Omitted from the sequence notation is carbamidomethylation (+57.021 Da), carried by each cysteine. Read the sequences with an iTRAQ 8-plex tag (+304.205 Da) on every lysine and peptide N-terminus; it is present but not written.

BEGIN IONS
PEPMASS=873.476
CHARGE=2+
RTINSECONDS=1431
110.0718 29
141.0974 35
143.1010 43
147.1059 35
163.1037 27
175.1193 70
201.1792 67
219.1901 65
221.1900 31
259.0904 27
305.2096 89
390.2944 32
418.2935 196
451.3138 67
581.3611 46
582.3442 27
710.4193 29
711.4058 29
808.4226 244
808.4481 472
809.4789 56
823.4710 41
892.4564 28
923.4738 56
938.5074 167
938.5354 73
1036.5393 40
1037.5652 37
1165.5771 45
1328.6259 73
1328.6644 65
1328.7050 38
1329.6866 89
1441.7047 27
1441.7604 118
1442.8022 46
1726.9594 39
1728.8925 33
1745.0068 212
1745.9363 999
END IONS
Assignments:
y1 +R	175.12
y7	808.45
y8 +D	923.47
y9 +I	1036.54
y10 +E	1165.58
y11 +Y	1328.66
b1 +I	418.29
b2 +Y	581.36
b4 +EI	823.47
b5 +D	938.51
a1	390.29
precursor	1745.94
imm. H	110.07
whole tag	305.21
Proposed peptides:
1. IYEIDPSLQAHR (very high, 99%)
PTMs: only the fixed ones
Bond coverage: 6 of 11
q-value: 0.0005

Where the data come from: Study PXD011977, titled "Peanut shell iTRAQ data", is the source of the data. Derived from Arachis hypogaea. Recorded for this sample: run type: fraction series; material: shell; extract: high-pH reversed-phase peptide fraction; itraq channels: mixed treatment conditions. enzyme=trypsin. Analysis was carried out on TripleTOF 5600.